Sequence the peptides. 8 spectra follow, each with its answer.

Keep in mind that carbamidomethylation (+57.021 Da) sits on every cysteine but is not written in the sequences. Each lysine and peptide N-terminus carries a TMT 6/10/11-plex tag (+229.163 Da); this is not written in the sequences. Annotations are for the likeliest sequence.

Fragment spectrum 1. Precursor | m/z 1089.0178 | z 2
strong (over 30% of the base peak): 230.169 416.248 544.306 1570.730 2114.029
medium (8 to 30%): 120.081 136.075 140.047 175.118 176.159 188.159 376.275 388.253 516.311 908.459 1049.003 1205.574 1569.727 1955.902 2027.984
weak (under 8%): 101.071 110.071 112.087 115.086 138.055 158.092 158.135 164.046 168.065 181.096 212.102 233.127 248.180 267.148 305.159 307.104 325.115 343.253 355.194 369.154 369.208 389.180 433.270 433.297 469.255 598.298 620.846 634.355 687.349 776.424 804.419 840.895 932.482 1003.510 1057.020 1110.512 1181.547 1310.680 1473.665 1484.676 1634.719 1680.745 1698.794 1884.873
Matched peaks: 175.12 = y1+ +R, 469.26 = y3+ +FF, 598.30 = y4+ +E, 416.25 = b1+ +W, 544.31 = b2+ +Q, 804.42 = b4+ +PY, 932.48 = b5+ +Q, 1003.51 = b6+ +A, 1205.57 = b8+ +SD, 158.09 = y1-NH3+, 305.16 = y2-NH3+, 908.46 = y7-CH4SO+, 1110.51 = y9-CH4SO+, 1181.55 = y10-CH4SO+, 1569.73 = y13-CH4SO+, 388.25 = a1+, 516.31 = a2+, 776.42 = a4+, 1057.02 = prec-CH4SO++, 389.18 = internal QPY, 101.07 = imm. Q, 112.09 = imm. R-NH3, 120.08 = imm. F, 136.08 = imm. Y, 230.17 = cleaved tag
Peptide: WQPYQASDVQM(ox)EFFR (99%)
PTMs: oxidation on M11
Explained intensity: 51%
Cleavages seen: 9 of 14
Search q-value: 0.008
Order not fixed by the main ion series: P3-Y4, S7-D8, V9-M11

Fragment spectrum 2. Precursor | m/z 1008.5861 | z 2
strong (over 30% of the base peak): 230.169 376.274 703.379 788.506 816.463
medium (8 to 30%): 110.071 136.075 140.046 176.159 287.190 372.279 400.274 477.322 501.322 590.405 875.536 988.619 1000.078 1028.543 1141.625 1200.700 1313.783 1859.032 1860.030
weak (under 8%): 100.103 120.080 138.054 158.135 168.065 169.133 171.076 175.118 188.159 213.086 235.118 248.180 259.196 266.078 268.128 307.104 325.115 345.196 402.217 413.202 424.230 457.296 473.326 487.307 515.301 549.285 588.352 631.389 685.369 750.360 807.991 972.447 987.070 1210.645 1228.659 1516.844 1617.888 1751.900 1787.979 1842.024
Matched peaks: 376.27 = y1+ +K, 477.32 = y2+ +T, 590.41 = y3+ +L, 788.51 = y5+ +PT, 875.54 = y6+ +S, 988.62 = y7+ +I, 1200.70 = y9+ +PD, 1313.78 = y10+ +L, 287.19 = b1+ +G, 400.27 = b2+ +L, 501.32 = b3+ +T, 588.35 = b4+ +S, 703.38 = b5+ +D, 816.46 = b6+ +L, 1028.54 = b8+ +PD, 1141.63 = b9+ +I, 1228.66 = b10+ +S, 685.37 = b5-H2O+, 1210.65 = b10-H2O+, 259.20 = a1+, 372.28 = a2+, 473.33 = a3+, 213.09 = internal PD, 413.20 = internal SDLP, 230.17 = cleaved tag
Peptide: GLTSDLPDISPTLTK (99%)
PTMs: only the fixed ones
Explained intensity: 71%
Cleavages seen: 12 of 14
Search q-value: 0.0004
Order not fixed by the main ion series: P7-D8, P11-T12

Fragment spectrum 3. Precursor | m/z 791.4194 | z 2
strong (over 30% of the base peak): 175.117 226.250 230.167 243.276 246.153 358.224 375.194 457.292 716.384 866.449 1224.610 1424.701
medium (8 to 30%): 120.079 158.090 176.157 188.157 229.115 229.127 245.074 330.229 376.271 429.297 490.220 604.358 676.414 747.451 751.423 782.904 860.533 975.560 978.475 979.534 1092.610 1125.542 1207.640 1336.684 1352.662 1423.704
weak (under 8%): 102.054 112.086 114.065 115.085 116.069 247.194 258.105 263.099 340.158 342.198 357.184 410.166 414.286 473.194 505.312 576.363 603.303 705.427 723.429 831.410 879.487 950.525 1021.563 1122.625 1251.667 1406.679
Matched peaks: 175.12 = y1+ +R, 246.15 = y2+ +A, 375.19 = y3+ +E, 490.22 = y4+ +D, 603.30 = y5+ +L, 716.38 = y6+ +L, 831.41 = y7+ +D, 978.48 = y8+ +F, 1125.54 = y9+ +F, 1224.61 = y10+ +V, 358.22 = b1+ +Q, 457.29 = b2+ +V, 604.36 = b3+ +F, 751.42 = b4+ +F, 866.45 = b5+ +D, 979.53 = b6+ +L, 1092.61 = b7+ +L, 1207.64 = b8+ +D, 1336.68 = b9+ +E, 158.09 = y1-NH3+, 229.13 = y2-NH3+, 357.18 = y3-H2O+, 473.19 = y4-NH3+, 330.23 = a1+, 429.30 = a2+, 576.36 = a3+, 723.43 = a4+, 782.90 = prec-NH3++, 229.12 = internal DL, 245.07 = internal DE, 263.10 = internal FD, 342.20 = internal DLL, 410.17 = internal FFD, 102.05 = imm. E, 112.09 = imm. R-NH3, 120.08 = imm. F, 230.17 = cleaved tag
Peptide: QVFFDLLDEAR (99%)
PTMs: only the fixed ones
Explained intensity: 69%
Cleavages seen: 10 of 10
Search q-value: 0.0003
Order not fixed by the main ion series: none

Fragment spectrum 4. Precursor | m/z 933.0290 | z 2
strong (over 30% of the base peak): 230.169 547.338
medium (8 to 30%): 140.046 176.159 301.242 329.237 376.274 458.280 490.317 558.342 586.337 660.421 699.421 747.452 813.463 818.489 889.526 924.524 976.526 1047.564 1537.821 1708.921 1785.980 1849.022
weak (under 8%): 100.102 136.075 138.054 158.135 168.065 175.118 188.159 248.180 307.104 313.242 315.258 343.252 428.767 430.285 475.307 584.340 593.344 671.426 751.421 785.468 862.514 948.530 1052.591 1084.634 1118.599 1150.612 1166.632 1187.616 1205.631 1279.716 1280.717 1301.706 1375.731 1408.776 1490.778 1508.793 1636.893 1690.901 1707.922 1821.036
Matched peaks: 376.27 = y1+ +K, 490.32 = y2+ +N, 547.34 = y3+ +G, 660.42 = y4+ +I, 747.45 = y5+ +S, 818.49 = y6+ +A, 889.53 = y7+ +A, 1052.59 = y8+ +Y, 1166.63 = y9+ +N, 1279.72 = y10+ +L, 329.24 = b1+ +V, 458.28 = b2+ +E, 586.34 = b3+ +Q, 699.42 = b4+ +L, 813.46 = b5+ +N, 976.53 = b6+ +Y, 1047.56 = b7+ +A, 1118.60 = b8+ +A, 1205.63 = b9+ +S, 1375.73 = b11+ +IG, 1187.62 = b9-H2O+, 301.24 = a1+, 430.29 = a2+, 558.34 = a3+, 671.43 = a4+, 785.47 = a5+, 948.53 = a6+, 136.08 = imm. Y, 230.17 = cleaved tag
Peptide: VEQLNYAASIGNK (99%)
PTMs: only the fixed ones
Explained intensity: 68%
Cleavages seen: 12 of 12
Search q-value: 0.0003
Order not fixed by the main ion series: none

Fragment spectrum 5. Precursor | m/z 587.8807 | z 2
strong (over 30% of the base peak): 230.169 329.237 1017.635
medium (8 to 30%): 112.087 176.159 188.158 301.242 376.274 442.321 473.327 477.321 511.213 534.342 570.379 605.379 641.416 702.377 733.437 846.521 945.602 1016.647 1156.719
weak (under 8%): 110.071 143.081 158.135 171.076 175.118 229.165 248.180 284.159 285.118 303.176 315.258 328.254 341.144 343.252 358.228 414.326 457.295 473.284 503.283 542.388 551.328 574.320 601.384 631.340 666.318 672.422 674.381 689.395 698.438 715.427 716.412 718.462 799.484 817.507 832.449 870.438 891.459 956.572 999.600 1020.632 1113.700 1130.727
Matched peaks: 376.27 = y1+ +K, 477.32 = y2+ +T, 534.34 = y3+ +G, 605.38 = y4+ +A, 733.44 = y5+ +Q, 846.52 = y6+ +I, 329.24 = b1+ +V, 442.32 = b2+ +I, 570.38 = b3+ +Q, 641.42 = b4+ +A, 698.44 = b5+ +G, 799.48 = b6+ +T, 715.43 = y5-H2O+, 716.41 = y5-NH3+, 301.24 = a1+, 414.33 = a2+, 542.39 = a3+, 230.17 = cleaved tag
Peptide: VIQAGTK (99%)
PTMs: only the fixed ones
Explained intensity: 52%
Cleavages seen: 6 of 6
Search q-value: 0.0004
Order not fixed by the main ion series: none

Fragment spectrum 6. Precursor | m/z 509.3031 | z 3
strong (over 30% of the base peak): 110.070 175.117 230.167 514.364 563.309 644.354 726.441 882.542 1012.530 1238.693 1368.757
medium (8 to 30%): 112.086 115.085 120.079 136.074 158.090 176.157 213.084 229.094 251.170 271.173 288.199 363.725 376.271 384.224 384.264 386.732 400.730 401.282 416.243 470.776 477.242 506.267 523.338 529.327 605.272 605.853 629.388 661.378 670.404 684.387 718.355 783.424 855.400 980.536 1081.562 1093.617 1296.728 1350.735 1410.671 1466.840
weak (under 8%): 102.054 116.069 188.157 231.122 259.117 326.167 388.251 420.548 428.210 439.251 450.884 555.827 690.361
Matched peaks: 175.12 = y1+ +R, 288.20 = y2+ +I, 401.28 = y3+ +L, 514.36 = y4+ +L, 629.39 = y5+ +D, 726.44 = y6+ +P, 363.73 = y6++, 882.54 = y7+ +R, 555.83 = y9++ +ID, 416.24 = b1+ +W, 529.33 = b2+ +I, 644.35 = b3+ +D, 400.73 = b4++ +R, 1012.53 = b6+ +PD, 563.31 = b7++ +L, 1238.69 = b8+ +L, 158.09 = y1-NH3+, 271.17 = y2-NH3+, 980.54 = y8-NH3+, 1093.62 = y9-NH3+, 783.42 = b4-NH3+, 388.25 = a1+, 213.08 = internal PD, 326.17 = internal PDL, 439.25 = internal PDLL, 112.09 = imm. R-NH3, 230.17 = cleaved tag
Peptide: WIDRPDLLIR (99%)
PTMs: only the fixed ones
Explained intensity: 55%
Cleavages seen: 9 of 9
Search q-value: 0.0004
Order not fixed by the main ion series: none

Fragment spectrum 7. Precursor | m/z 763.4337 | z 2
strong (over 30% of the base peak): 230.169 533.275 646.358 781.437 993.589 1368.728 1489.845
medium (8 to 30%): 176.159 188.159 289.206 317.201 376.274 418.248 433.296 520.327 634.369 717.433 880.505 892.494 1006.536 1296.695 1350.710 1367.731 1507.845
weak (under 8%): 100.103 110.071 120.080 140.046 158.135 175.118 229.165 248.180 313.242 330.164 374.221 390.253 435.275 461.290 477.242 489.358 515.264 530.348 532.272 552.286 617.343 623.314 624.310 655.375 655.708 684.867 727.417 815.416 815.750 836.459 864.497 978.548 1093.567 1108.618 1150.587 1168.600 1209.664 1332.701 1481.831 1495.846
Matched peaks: 376.27 = y1+ +K, 433.30 = y2+ +G, 520.33 = y3+ +S, 634.37 = y4+ +N, 781.44 = y5+ +F, 880.51 = y6+ +V, 993.59 = y7+ +L, 1108.62 = y8+ +D, 1209.66 = y9+ +T, 317.20 = b1+ +S, 418.25 = b2+ +T, 533.28 = b3+ +D, 646.36 = b4+ +L, 892.49 = b6+ +VF, 1006.54 = b7+ +N, 1093.57 = b8+ +S, 1150.59 = b9+ +G, 617.34 = y4-NH3+, 515.26 = b3-H2O+, 727.42 = b5-H2O+, 289.21 = a1+, 390.25 = a2+, 864.50 = a6+, 978.55 = a7+, 330.16 = internal TDL, 120.08 = imm. F, 230.17 = cleaved tag
Peptide: STDLVFNSGK (99%)
PTMs: only the fixed ones
Explained intensity: 64%
Cleavages seen: 9 of 9
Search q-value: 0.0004
Order not fixed by the main ion series: none

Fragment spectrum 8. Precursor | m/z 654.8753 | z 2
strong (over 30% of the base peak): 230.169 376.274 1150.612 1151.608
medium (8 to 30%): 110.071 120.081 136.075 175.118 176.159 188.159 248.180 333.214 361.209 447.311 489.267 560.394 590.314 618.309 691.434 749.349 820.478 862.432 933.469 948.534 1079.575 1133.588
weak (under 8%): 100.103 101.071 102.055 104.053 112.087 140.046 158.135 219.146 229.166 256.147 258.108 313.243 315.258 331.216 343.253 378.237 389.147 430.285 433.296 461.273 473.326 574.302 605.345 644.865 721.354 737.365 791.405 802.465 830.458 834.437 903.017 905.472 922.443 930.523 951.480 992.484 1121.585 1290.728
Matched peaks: 376.27 = y1+ +K, 447.31 = y2+ +A, 560.39 = y3+ +L, 691.43 = y4+ +M, 820.48 = y5+ +E, 948.53 = y6+ +Q, 361.21 = b1+ +M, 489.27 = b2+ +Q, 618.31 = b3+ +E, 749.35 = b4+ +M, 862.43 = b5+ +L, 933.47 = b6+ +A, 430.29 = y2-NH3+, 802.47 = y5-H2O+, 930.52 = y6-H2O+, 333.21 = a1+, 461.27 = a2+, 590.31 = a3+, 721.35 = a4+, 834.44 = a5+, 905.47 = a6+, 258.11 = internal QE, 389.15 = internal QEM, 101.07 = imm. Q, 102.06 = imm. E, 104.05 = imm. M, 230.17 = cleaved tag
Peptide: MQEMLAK (90%); alternatively MQEMIAK (10%)
PTMs: only the fixed ones
Explained intensity: 58%
Cleavages seen: 6 of 6
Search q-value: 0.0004
Order not fixed by the main ion series: none

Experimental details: Sample: Nematostella vectensis. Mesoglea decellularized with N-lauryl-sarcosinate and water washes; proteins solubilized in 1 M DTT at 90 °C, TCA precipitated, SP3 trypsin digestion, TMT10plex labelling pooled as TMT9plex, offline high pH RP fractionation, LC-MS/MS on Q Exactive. The protein sample was treated with trypsin for digestion. Acquisition was done on Q Exactive.